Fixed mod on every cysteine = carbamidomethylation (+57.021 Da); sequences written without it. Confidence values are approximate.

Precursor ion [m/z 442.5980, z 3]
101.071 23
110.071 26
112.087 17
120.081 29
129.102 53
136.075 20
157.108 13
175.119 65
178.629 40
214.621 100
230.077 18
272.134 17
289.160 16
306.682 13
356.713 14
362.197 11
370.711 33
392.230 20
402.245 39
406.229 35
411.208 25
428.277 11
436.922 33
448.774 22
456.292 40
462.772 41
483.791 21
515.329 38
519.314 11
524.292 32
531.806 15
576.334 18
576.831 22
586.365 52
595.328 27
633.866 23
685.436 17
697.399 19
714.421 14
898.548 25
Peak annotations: 175.119 -> y1; 289.160 -> y2; 402.245 -> y3; 515.329 -> y4; 586.365 -> y5; 714.421 -> y6; 898.548 -> y8; 157.108 -> b2^2; 214.621 -> b3^2; 306.682 -> b5^2; 370.711 -> b6^2; 406.229 -> b7^2; 462.772 -> b8^2; 519.314 -> b9^2; 576.334 -> b10^2; 272.134 -> y2-NH3; 697.399 -> y6-NH3; 576.831 -> y10-NH3^2; 411.208 -> b3-NH3; 524.292 -> b4-NH3; 595.328 -> b5-NH3; 362.197 -> b6-NH3^2; 436.922 -> prec-NH3^3; 101.071 -> imm Q; 112.087 -> imm R-NH3
Candidate sequences:
#1 RRDLAQALINR [99%]
Calculated monoisotopic mass: 1324.7688 Da; Explained intensity: 67%; Bond coverage: 8 of 10; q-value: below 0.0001; Organism: Homo sapiens; Measured neutral mass: 1324.772 Da; Residues whose order the peaks leave open: L4-A5

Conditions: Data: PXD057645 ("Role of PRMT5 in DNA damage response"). The sample is from Homo sapiens. Recorded for this sample: treatment: untreated. Digestion: trypsin. Measured on Orbitrap Exploris 240 (HCD).